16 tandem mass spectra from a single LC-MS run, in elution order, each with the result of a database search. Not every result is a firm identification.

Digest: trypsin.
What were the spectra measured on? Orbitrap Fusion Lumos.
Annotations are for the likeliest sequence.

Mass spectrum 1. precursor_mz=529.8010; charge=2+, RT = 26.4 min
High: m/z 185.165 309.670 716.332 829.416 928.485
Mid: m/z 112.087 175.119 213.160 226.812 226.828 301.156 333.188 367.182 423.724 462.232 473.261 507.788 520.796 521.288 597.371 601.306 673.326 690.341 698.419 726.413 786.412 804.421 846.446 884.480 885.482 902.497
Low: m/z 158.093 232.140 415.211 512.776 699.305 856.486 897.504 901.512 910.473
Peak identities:
| m/z | ion |
|---|---|
| 175.119 | y1 |
| 232.140 | y2 |
| 333.188 | y3 |
| 462.232 | y4 |
| 309.670 | y5^2 |
| 367.182 | y6^2 |
| 846.446 | y7 |
| 423.724 | y7^2 |
| 473.261 | y8^2 |
| 213.160 | b2 |
| 597.371 | b5 |
| 726.413 | b6 |
| 884.480 | b8 |
| 158.093 | y1-17 |
| 601.306 | y5-17 |
| 301.156 | y5-17^2 |
| 716.332 | y6-17 |
| 829.416 | y7-17 |
| 415.211 | y7-17^2 |
| 928.485 | y8-17 |
| 185.165 | a2 |
| 698.419 | a6 |
| 856.486 | a8 |
| 520.796 | p-18^2 |
| 521.288 | p-17^2 |
| 112.087 | imm. R-17 |
What it could be:
#1 IVIDRETGR (0.99)
Monoisotopic mass: 1057.5880 Da
Explained intensity: 78%
Protein's organism: Bdellovibrio bacteriovorus
Order not fixed by the main ion series: none

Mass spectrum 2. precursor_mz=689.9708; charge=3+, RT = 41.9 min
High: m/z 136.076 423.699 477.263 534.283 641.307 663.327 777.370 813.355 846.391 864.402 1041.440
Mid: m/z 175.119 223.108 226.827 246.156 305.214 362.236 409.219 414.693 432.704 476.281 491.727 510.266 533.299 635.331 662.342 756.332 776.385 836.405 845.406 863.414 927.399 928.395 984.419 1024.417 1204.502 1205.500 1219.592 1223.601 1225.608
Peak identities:
| m/z | ion |
|---|---|
| 175.119 | y1 |
| 246.156 | y2 |
| 409.219 | y3 |
| 510.266 | y4 |
| 641.307 | y5 |
| 756.332 | y6 |
| 813.355 | y7 |
| 927.399 | y8 |
| 984.419 | y9 |
| 1041.440 | y10 |
| 1204.502 | y11 |
| 362.236 | b1 |
| 477.263 | b2 |
| 534.283 | b3 |
| 663.327 | b4 |
| 777.370 | b5 |
| 864.402 | b6 |
| 1024.417 | y10-17 |
| 846.391 | b6-18 |
| 635.331 | a4 |
| 836.405 | a6 |
| 136.076 | imm. Y |
| 305.214 | tag ion |
| 928.395 | y8 iso1 |
| 1205.500 | y11 iso1 |
What it could be:
#1 (tmtpro)-GN(deam)GENSYGGNGDMTYAR (0.95)
Monoisotopic mass: 2066.8924 Da
Explained intensity: 78%
Order not fixed by the main ion series: none

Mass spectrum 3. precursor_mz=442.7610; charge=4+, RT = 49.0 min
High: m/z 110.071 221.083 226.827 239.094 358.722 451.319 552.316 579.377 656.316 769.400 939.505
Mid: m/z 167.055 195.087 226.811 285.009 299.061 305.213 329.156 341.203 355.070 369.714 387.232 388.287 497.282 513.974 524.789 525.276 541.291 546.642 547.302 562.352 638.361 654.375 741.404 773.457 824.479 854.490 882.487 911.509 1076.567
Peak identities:
| m/z | ion |
|---|---|
| 451.319 | y1 |
| 579.377 | y2 |
| 358.722 | y3^2 |
| 773.457 | y4 |
| 387.232 | y4^2 |
| 513.974 | y11^3 |
| 552.316 | y12^3 |
| 638.361 | b6 |
| 769.400 | b7 |
| 882.487 | b8 |
| 562.352 | y2-17 |
| 741.404 | a7 |
| 854.490 | a8 |
| 195.087 | int. GH |
| 329.156 | int. DGR |
| 110.071 | imm. H |
| 305.213 | tag ion |
What it could be:
#1 LDGRPVMIIGHQK(tmtpro) (0.99)
Monoisotopic mass: 1767.0150 Da
Explained intensity: 52%
Order not fixed by the main ion series: G3-V6

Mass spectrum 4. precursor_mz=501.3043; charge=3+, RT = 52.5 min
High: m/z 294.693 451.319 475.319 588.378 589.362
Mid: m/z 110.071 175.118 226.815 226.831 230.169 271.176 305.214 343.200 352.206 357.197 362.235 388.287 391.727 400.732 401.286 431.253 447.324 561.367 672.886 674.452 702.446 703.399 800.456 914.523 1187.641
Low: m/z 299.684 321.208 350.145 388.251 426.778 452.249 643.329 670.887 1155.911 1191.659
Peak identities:
| m/z | ion |
|---|---|
| 451.319 | y1 |
| 588.378 | y2 |
| 294.693 | y2^2 |
| 703.399 | y3 |
| 352.206 | y3^2 |
| 800.456 | y4 |
| 400.732 | y4^2 |
| 362.235 | b1 |
| 475.319 | b2 |
| 589.362 | b3 |
| 702.446 | b4 |
| 914.523 | b6 |
| 343.200 | y3-18^2 |
| 391.727 | y4-18^2 |
| 447.324 | a2 |
| 561.367 | a3 |
| 674.452 | a4 |
| 350.145 | int. PDH |
| 110.071 | imm. H |
| 305.214 | tag ion |
What it could be:
#1 (tmtpro)-GINIPDHK(tmtpro) (0.99)
Monoisotopic mass: 1500.8910 Da
Explained intensity: 75%
Order not fixed by the main ion series: none

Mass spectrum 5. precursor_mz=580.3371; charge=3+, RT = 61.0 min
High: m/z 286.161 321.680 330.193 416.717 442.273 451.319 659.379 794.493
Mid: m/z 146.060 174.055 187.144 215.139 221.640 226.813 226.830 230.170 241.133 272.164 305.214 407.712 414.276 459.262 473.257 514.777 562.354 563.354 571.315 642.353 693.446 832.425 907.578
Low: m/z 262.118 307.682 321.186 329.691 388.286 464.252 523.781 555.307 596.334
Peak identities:
| m/z | ion |
|---|---|
| 451.319 | y1 |
| 693.446 | y3 |
| 794.493 | y4 |
| 907.578 | y5 |
| 442.273 | b1 |
| 221.640 | b1^2 |
| 571.315 | b2 |
| 286.161 | b2^2 |
| 642.353 | b3 |
| 321.680 | b3^2 |
| 832.425 | b4 |
| 416.717 | b4^2 |
| 473.257 | b5^2 |
| 523.781 | b6^2 |
| 562.354 | y2-18 |
| 407.712 | b4-18^2 |
| 464.252 | b5-18^2 |
| 514.777 | b6-18^2 |
| 414.276 | a1 |
| 187.144 | int. IT-28 |
| 215.139 | int. IT |
| 262.118 | int. AW(kyn) |
| 305.214 | tag ion |
What it could be:
#1 (tmtpro)-HEAW(kyn)ITLEK(tmtpro) (0.90)
Monoisotopic mass: 1737.9911 Da
Explained intensity: 68%
Order not fixed by the main ion series: L7-E8

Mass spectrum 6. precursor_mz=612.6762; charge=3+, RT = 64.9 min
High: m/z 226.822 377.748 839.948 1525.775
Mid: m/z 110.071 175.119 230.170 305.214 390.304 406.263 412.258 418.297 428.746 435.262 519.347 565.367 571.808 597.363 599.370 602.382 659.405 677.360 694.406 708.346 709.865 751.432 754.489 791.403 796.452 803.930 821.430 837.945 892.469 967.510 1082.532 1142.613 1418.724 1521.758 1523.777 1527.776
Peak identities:
| m/z | ion |
|---|---|
| 175.119 | y1 |
| 754.489 | y3 |
| 377.748 | y3^2 |
| 435.262 | y4^2 |
| 1142.613 | y7 |
| 571.808 | y7^2 |
| 1418.724 | y9 |
| 709.865 | y9^2 |
| 418.297 | b1 |
| 565.367 | b2 |
| 694.406 | b3 |
| 751.432 | b4 |
| 967.510 | b6 |
| 1082.532 | b7 |
| 390.304 | a1 |
| 305.214 | tag ion |
What it could be:
#1 (tmtpro)-LFEGSEN(deam)FK(tmtpro)R (0.99)
Monoisotopic mass: 1835.0074 Da
Explained intensity: 39%
Order not fixed by the main ion series: S5-E6, F8-K9

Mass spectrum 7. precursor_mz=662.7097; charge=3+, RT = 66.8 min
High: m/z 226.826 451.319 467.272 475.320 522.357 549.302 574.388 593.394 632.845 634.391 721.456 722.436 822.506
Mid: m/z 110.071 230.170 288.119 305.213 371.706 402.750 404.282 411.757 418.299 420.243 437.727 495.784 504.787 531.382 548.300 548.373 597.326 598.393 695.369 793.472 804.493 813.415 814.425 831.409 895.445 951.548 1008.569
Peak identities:
| m/z | ion |
|---|---|
| 451.319 | y1 |
| 522.357 | y2 |
| 593.394 | y3 |
| 722.436 | y4 |
| 793.472 | y5 |
| 404.282 | b1 |
| 475.320 | b2 |
| 574.388 | b3 |
| 721.456 | b4 |
| 822.506 | b5 |
| 951.548 | b6 |
| 1008.569 | b7 |
| 804.493 | b5-18 |
| 288.119 | int. TQ(deam)G |
| 305.213 | tag ion |
What it could be:
#1 (tmtpro)-VAVFTQ(deam)GANAEAAK(tmtpro) (0.99)
Monoisotopic mass: 1985.1079 Da
Explained intensity: 54%
Order not fixed by the main ion series: A8-N9

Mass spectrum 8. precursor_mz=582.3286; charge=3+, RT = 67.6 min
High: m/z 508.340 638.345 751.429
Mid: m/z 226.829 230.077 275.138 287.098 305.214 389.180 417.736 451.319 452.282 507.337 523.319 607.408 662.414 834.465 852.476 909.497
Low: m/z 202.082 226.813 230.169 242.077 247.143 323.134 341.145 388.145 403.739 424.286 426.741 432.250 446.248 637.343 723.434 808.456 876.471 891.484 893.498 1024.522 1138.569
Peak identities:
| m/z | ion |
|---|---|
| 451.319 | y1 |
| 508.340 | y2 |
| 607.408 | y3 |
| 893.498 | y6 |
| 452.282 | b1 |
| 523.319 | b2 |
| 638.345 | b3 |
| 751.429 | b4 |
| 852.476 | b5 |
| 909.497 | b6 |
| 1024.522 | b7 |
| 1138.569 | b8 |
| 876.471 | y6-17 |
| 834.465 | b5-18 |
| 891.484 | b6-18 |
| 424.286 | a1 |
| 723.434 | a4 |
| 202.082 | int. N(deam)N-28 |
| 230.077 | int. N(deam)N |
| 287.098 | int. GN(deam)N |
| 388.145 | int. TGN(deam)N |
| 305.214 | tag ion |
What it could be:
#1 (tmtpro)-FADLTGN(deam)NVGK(tmtpro) (0.55)
#2 (tmtpro)-FADLTGNN(deam)VGK(tmtpro) (0.40)
The peaks do not settle the modification site.
Protein's organism: Bdellovibrio bacteriovorus

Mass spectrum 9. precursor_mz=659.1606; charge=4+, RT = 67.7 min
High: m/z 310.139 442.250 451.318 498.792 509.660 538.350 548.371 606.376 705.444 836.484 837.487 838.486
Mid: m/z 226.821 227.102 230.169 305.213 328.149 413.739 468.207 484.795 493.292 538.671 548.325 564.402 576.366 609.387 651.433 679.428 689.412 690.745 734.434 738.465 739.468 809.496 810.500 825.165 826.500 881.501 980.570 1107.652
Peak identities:
| m/z | ion |
|---|---|
| 451.318 | y1 |
| 564.402 | y2 |
| 679.428 | y3 |
| 1107.652 | y7 |
| 509.660 | b5^3 |
| 538.671 | b6^3 |
| 576.366 | b7^3 |
| 609.387 | b8^3 |
| 690.745 | b10^3 |
| 305.213 | tag ion |
What it could be:
#1 (tmtpro)-K(tmtpro)K(tmtpro)ELN(deam)SIVEDLK(tmtpro) (0.95)
Monoisotopic mass: 2632.6157 Da
Explained intensity: 16%
Protein's organism: Bdellovibrio bacteriovorus
Order not fixed by the main ion series: K1-N5

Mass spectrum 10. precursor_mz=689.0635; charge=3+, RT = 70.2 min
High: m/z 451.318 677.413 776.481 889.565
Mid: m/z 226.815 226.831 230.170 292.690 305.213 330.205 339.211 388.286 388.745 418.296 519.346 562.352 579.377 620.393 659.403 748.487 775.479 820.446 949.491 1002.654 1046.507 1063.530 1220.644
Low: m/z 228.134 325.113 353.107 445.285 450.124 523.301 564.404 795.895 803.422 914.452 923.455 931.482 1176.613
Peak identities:
| m/z | ion |
|---|---|
| 451.318 | y1 |
| 579.377 | y2 |
| 820.446 | y5 |
| 949.491 | y6 |
| 1063.530 | y7 |
| 1176.613 | y8 |
| 418.296 | b1 |
| 519.346 | b2 |
| 620.393 | b3 |
| 677.413 | b4 |
| 776.481 | b5 |
| 889.565 | b6 |
| 1002.654 | b7 |
| 562.352 | y2-17 |
| 803.422 | y5-17 |
| 931.482 | y6-18 |
| 1046.507 | y7-17 |
| 659.403 | b4-18 |
| 748.487 | a5 |
| 228.134 | int. LN |
| 305.213 | tag ion |
What it could be:
#1 (tmtpro)-ITTGVLLNED(-h2o)GSQK(tmtpro) (0.55)
#2 (tmtpro)-ITTGVLLNEDGS(-h2o)QK(tmtpro) (0.30)
The peaks do not settle the modification site.
Protein's organism: Bdellovibrio bacteriovorus

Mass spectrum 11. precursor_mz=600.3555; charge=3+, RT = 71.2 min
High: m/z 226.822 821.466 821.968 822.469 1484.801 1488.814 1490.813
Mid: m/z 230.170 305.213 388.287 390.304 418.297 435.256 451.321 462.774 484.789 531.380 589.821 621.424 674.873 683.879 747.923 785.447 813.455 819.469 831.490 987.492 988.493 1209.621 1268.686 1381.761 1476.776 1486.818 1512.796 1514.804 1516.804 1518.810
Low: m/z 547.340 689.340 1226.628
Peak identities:
| m/z | ion |
|---|---|
| 451.321 | y1 |
| 621.424 | y3 |
| 435.256 | y5^2 |
| 484.789 | y6^2 |
| 1268.686 | y9 |
| 1381.761 | y10 |
| 418.297 | b1 |
| 531.380 | b2 |
| 831.490 | b5 |
| 390.304 | a1 |
| 305.213 | tag ion |
What it could be:
#1 (tmtpro)-IINGEVPEGLK(tmtpro) + a sodium ion in place of a proton (+21.982 Da) (site open) (0.90)

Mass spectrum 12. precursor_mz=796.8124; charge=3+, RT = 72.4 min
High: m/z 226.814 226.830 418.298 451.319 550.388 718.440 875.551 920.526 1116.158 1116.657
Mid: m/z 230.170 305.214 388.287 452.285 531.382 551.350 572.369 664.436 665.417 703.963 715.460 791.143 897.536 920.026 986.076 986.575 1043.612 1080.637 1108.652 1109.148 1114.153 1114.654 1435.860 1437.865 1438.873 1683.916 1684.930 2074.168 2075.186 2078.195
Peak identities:
| m/z | ion |
|---|---|
| 451.319 | y1 |
| 550.388 | y2 |
| 665.417 | y3 |
| 875.551 | y5 |
| 703.963 | y7^2 |
| 986.076 | y12^2 |
| 418.298 | b1 |
| 531.382 | b2 |
| 920.026 | b11^2 |
| 920.526 | y11-18^2 |
| 791.143 | p-17^3 |
| 305.214 | tag ion |
| 986.575 | y12^2 iso1 |
What it could be:
#1 (tmtpro)-ILENGEVK(tmtpro)PLDVK(tmtpro) and a sodium ion in place of a proton (+21.982 Da), position not fixed by the fragments (0.90)

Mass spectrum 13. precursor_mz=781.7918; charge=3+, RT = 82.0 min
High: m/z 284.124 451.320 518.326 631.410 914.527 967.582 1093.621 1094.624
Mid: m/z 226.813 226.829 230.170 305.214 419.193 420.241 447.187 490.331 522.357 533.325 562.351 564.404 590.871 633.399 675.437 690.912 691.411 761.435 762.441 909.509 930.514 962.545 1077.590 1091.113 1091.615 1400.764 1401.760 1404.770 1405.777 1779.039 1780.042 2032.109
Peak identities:
| m/z | ion |
|---|---|
| 451.320 | y1 |
| 590.871 | y7^2 |
| 690.912 | y9^2 |
| 562.351 | b3 |
| 675.437 | b4 |
| 962.545 | b7 |
| 1400.764 | b11-17 |
| 305.214 | tag ion |
| 691.411 | y9^2 iso1 |
| 1401.760 | b11-17 iso1 |
What it could be:
#1 (tmtpro)-SGILATDAEVRDFIVK(tmtpro) selected as M+1 (0.80)

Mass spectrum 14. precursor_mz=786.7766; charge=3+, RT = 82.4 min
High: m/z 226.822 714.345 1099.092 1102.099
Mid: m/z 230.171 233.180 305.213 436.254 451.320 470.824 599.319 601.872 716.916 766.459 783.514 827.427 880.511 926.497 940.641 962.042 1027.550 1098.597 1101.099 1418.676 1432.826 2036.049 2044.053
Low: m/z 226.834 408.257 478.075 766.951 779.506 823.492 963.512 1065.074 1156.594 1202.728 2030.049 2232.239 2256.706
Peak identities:
| m/z | ion |
|---|---|
| 451.320 | y1 |
| 940.641 | y3 |
| 470.824 | y3^2 |
| 1202.728 | y5 |
| 601.872 | y5^2 |
| 1432.826 | y7 |
| 716.916 | y7^2 |
| 766.459 | y8^2 |
| 880.511 | y10^2 |
| 962.042 | y11^2 |
| 436.254 | b1 |
| 599.319 | b2 |
| 714.345 | b3 |
| 827.427 | b4 |
| 926.497 | b5 |
| 1027.550 | b6 |
| 1156.594 | b7 |
| 1418.676 | b9 |
| 408.257 | a1 |
| 305.213 | tag ion |
What it could be:
#1 (tmtpro)-MYDIVTEFN(deam)GK(tmtpro)K(tmtpro) (0.98)
Monoisotopic mass: 2357.3123 Da
Explained intensity: 40%
Protein's organism: Bdellovibrio bacteriovorus
Order not fixed by the main ion series: F8-N9, G10-K11

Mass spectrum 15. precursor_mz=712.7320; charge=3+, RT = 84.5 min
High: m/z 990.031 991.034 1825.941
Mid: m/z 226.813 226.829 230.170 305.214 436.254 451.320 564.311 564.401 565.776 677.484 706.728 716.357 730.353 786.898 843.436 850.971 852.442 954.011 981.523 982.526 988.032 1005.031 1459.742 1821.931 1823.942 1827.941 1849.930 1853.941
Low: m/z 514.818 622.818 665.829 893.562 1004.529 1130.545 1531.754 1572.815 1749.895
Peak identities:
| m/z | ion |
|---|---|
| 451.320 | y1 |
| 564.401 | y2 |
| 677.484 | y3 |
| 893.562 | y5 |
| 850.971 | y12^2 |
| 436.254 | b1 |
| 564.311 | b2 |
| 1130.545 | b7 |
| 706.728 | p-18^3 |
| 305.214 | tag ion |
What it could be:
#1 (tmtpro)-MQLNSTEISELIK(tmtpro) and a sodium ion in place of a proton (+21.982 Da), position not fixed by the fragments (0.40)

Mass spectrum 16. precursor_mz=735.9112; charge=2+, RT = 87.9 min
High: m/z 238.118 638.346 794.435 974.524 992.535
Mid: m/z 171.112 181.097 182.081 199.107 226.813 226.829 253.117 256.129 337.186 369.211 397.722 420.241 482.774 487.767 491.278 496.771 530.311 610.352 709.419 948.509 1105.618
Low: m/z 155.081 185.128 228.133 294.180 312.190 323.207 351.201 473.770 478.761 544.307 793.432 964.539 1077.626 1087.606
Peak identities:
| m/z | ion |
|---|---|
| 182.081 | y1 |
| 253.117 | y2 |
| 420.241 | b1 |
| 491.278 | b2 |
| 638.346 | b3 |
| 794.435 | b5 |
| 992.535 | b7 |
| 1105.618 | b8 |
| 974.524 | b7-18 |
| 1087.606 | b8-18 |
| 610.352 | a3 |
| 964.539 | a7 |
| 1077.626 | a8 |
| 155.081 | int. GP |
| 171.112 | int. PT-28 |
| 181.097 | int. PT-18 |
| 185.128 | int. IA |
| 199.107 | int. PT |
| 238.118 | int. GPT-18 |
| 256.129 | int. GPT |
| 294.180 | int. PTL-18 |
| 312.190 | int. PTL |
| 369.211 | int. GPTL |
What it could be:
#1 (tmtpro)-DAFVGPTLIAY (0.99)
Monoisotopic mass: 1469.8091 Da
Explained intensity: 78%
Order not fixed by the main ion series: V4-G5, P6-T7